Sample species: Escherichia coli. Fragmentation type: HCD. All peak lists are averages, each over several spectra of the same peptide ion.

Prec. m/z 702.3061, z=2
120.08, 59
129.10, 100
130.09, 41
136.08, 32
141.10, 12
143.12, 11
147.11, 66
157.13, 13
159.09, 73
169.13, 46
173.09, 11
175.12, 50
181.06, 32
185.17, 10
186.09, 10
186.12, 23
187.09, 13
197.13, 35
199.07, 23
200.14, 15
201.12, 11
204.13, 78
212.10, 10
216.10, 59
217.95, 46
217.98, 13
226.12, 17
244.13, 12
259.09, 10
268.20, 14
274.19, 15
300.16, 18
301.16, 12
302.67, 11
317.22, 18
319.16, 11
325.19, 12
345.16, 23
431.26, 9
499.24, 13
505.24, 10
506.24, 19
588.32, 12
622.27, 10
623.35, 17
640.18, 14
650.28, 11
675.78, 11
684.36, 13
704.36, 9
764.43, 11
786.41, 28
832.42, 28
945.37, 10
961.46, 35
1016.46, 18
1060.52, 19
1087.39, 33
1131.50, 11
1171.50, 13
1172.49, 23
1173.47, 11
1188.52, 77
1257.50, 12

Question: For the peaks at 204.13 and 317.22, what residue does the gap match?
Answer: The residue matching the gap of 113.09 is leucine or isoleucine (L/I), residue mass 113.08.

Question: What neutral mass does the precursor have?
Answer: A neutral mass of 1402.598 Da follows from (m/z − 1.00728) × 2.

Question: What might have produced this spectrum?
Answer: SQGDDDYGLNLGK, carrying a sodium ion in place of a proton (+21.982 Da) at an undetermined site
Match probability: 99%

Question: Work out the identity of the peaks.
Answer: 129.10 y1-H2O | 130.09 y1-NH3 | 136.08 imm(Y) | 147.11 y1 | 186.12 y2-H2O | 199.07 b2-NH3 | 204.13 y2 | 216.10 b2 | 317.22 y3 | 431.26 y4 | 640.18 b6 | 650.28 y12-NH3++ | 764.43 y7 | 1016.46 y9 | 1087.39 b10 | 1131.50 y10 | 1171.50 y11-NH3 | 1188.52 y11 | 1257.50 b12

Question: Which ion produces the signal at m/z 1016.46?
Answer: The signal at m/z 1016.46 is annotated y9: the last 9 residues (DDYGLNLGK), charge 1+.

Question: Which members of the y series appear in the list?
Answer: y1, y2, y3, y4, y7, y9, y10 and y11.